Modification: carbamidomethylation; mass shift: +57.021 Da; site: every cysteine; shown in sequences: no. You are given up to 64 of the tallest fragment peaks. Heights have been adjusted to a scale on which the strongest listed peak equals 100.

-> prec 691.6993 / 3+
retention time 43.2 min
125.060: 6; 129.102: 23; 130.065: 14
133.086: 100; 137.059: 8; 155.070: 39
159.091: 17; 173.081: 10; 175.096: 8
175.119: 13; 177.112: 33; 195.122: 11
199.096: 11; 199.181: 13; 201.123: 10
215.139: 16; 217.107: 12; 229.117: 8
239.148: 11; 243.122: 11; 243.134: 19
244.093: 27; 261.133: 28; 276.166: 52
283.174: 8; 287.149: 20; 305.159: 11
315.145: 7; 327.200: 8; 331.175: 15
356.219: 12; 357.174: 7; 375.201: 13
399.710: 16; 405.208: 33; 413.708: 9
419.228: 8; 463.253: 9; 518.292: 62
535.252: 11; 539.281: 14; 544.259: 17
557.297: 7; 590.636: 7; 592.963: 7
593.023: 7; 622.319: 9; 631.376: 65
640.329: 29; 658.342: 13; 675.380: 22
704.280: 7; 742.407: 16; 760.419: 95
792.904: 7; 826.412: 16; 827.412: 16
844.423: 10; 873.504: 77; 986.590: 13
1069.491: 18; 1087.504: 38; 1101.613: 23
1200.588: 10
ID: EGLKETWQDLLELIETR, probability 99%
PTMs: none
Calculated monoisotopic mass: 2072.0790 Da
Intensity explained: 62%
Cleavages seen: 12 of 16
Stretches of unproven order: E1-E5
Identified fragments:
y1: 175.119
y2: 276.166
y3: 405.208
y4: 518.292
y5: 631.376
y6: 760.419
y7: 873.504
y8: 986.590
y9: 1101.613
b5: 557.297
b6: 658.342
b7: 844.423
b9: 1087.504
b9(2+): 544.259
b10: 1200.588
y6-H2O: 742.407
b5-H2O: 539.281
b6-H2O: 640.329
b7-H2O: 826.412
b7-H2O(2+): 413.708
b9-H2O: 1069.491
b9-H2O(2+): 535.252
int(DL-CO): 201.123
int(LE-CO): 215.139
int(DL): 229.117
int(LE): 243.134
int(QD): 244.093
int(WQ-CO): 287.149
int(WQ): 315.145
int(LLE): 356.219
int(QDL): 357.174
imm W: 159.091
b7-H2O isotope: 827.412

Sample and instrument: Enzyme: trypsin. The instrument was Orbitrap Fusion.